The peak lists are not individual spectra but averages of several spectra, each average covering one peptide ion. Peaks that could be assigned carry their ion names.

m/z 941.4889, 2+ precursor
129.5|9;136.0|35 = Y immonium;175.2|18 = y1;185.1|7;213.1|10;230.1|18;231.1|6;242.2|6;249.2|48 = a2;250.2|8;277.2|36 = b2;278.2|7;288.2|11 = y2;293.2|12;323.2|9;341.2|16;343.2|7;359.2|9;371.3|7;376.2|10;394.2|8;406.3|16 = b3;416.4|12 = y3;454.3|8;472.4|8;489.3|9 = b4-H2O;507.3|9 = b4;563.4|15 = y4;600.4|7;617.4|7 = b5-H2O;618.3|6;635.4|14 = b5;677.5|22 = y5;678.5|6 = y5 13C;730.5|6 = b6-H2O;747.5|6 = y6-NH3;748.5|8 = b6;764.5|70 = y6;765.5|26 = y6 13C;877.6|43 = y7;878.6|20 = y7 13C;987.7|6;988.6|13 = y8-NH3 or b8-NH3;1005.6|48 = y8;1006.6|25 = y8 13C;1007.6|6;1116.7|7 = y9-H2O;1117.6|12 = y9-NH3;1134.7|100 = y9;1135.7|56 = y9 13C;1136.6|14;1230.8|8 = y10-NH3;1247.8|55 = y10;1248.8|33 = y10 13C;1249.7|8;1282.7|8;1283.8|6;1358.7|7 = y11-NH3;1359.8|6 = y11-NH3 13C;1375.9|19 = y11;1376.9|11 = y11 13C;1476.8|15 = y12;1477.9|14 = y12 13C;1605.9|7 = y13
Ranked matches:
1) LYETQIEQLSNFQLR: 0.99
Modifications: none | Elemental formula: C84H132N22O27 | Cleavages seen: 13 of 14 | Order taken from the database: L1-Y2

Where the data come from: The sample was prepared from Zea mays. Frag. method: HCD. MS2 resolution: low (0.5 m/z tolerance).